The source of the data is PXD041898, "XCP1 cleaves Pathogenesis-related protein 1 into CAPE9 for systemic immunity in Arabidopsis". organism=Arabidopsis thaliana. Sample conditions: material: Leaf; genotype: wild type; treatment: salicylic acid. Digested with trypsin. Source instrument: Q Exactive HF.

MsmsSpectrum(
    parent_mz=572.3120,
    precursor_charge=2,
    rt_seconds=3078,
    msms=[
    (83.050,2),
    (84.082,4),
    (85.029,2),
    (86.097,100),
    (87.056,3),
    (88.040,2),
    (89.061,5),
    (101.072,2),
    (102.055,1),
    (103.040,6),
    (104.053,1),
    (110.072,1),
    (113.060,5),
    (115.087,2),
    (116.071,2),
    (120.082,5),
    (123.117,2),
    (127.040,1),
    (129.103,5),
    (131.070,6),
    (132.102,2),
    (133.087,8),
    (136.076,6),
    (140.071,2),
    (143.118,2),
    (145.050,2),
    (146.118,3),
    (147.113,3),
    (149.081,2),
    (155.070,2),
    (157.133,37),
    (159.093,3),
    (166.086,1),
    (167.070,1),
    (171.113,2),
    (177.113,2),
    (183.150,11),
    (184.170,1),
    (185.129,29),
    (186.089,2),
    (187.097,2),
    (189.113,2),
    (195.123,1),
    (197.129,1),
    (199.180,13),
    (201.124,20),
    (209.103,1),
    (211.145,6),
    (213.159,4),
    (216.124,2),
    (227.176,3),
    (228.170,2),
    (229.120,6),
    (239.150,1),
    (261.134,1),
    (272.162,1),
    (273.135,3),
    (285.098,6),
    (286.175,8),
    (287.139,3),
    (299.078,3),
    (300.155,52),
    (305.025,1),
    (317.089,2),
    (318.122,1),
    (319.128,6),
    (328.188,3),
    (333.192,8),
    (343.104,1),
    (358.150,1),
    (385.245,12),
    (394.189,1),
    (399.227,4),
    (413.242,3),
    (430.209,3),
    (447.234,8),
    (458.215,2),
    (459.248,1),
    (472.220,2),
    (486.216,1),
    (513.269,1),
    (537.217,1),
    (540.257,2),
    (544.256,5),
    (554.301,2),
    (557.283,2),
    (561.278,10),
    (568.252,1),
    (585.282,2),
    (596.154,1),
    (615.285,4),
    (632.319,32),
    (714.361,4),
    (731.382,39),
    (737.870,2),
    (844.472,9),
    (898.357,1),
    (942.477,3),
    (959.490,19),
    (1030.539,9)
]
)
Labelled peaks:
86.097: imm L/I
300.155: b3
731.382: y6
157.133: a2
632.319: y5
185.129: b2
201.124: int. DI-CO
959.490: y8
385.245: a4
561.278: y4
844.472: y7
1030.539: y9
447.234: y3
333.192: y2
229.120: int. DI
129.103: y1-H2O
544.256: y4-NH3
399.227: int. ADIV
84.082: imm K-NH3
615.285: y5-NH3
213.159: int. IV
714.361: y6-NH3
87.056: imm N
328.188: int. DIV
147.113: y1
413.242: b4
942.477: y8-NH3
159.093: imm W
430.209: y3-NH3
171.113: int. VA
88.040: imm D
186.089: int. AN
143.118: int. VA-CO
272.162: a3
Top hit: LADIVANNWK, 0.99
Chemical formula: C52H82N14O15
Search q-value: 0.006
Neutral mass: 1142.609 Da
Specificity: one end was not made by the enzyme